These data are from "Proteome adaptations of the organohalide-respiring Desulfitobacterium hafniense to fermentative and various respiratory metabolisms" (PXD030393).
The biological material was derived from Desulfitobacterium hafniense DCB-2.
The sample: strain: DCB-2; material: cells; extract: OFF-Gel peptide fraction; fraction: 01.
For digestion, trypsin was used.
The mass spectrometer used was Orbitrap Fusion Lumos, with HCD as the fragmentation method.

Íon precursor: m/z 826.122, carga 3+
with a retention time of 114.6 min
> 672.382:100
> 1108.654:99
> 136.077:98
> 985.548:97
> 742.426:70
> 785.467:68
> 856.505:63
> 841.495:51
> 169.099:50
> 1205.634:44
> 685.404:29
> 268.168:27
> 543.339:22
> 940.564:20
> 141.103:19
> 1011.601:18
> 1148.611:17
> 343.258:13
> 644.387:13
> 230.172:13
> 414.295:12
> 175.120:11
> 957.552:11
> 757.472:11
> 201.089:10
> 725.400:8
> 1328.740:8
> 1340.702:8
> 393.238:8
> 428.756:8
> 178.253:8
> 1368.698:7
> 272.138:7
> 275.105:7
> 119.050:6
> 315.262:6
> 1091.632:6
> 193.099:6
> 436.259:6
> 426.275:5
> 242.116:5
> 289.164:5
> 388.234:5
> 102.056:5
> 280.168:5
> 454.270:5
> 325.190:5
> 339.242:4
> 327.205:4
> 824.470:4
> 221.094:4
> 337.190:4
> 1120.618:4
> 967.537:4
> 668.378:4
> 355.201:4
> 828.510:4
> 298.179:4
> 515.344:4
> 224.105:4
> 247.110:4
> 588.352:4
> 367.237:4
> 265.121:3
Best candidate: (tmt)-IAEEIAEYGYPAVVGPSLVNR, probability 0.99
Modifications: a TMT 6/10/11-plex tag on the N-terminus
Calculated mass: 2475.3212 Da
Intensity explained: 94%
Organism: Desulfitobacterium hafniense
Measured neutral mass: 2475.344 Da
Order not fixed by the main ion series: S17-L18
Explained peaks: 672.382 -> b4, 1108.654 -> y11, 136.077 -> immonium Y, 985.548 -> b7, 742.426 -> y7, 785.467 -> b5, 856.505 -> b6, 841.495 -> y8, 169.099 -> int(PA), 1205.634 -> b9, 685.404 -> y6, 268.168 -> int(PAV), 543.339 -> b3, 940.564 -> y9, 141.103 -> int(PA-CO), 1011.601 -> y10, 1148.611 -> b8, 343.258 -> b1, 644.387 -> a4, 230.172 -> intact tag, 414.295 -> b2, 175.120 -> y1, 957.552 -> a7, 757.472 -> a5, 201.089 -> int(AE), 725.400 -> y7-NH3, 1328.740 -> y13, 1340.702 -> a10, 1368.698 -> b10, 272.138 -> y2-NH3, 315.262 -> a1, 1091.632 -> y11-NH3, 193.099 -> int(YG-CO), 242.116 -> int(GPS), 289.164 -> y2, 388.234 -> y3, 102.056 -> immonium E, 280.168 -> int(PSL-H2O), 327.205 -> int(LVN), 824.470 -> y8-NH3, 221.094 -> int(YG), 1120.618 -> a8, 967.537 -> b7-H2O, 668.378 -> y6-NH3, 355.201 -> int(GPSL), 828.510 -> a6, 298.179 -> int(PSL), 515.344 -> a3, 224.105 -> int(GPS-H2O), 588.352 -> y5, 367.237 -> int(PAVV)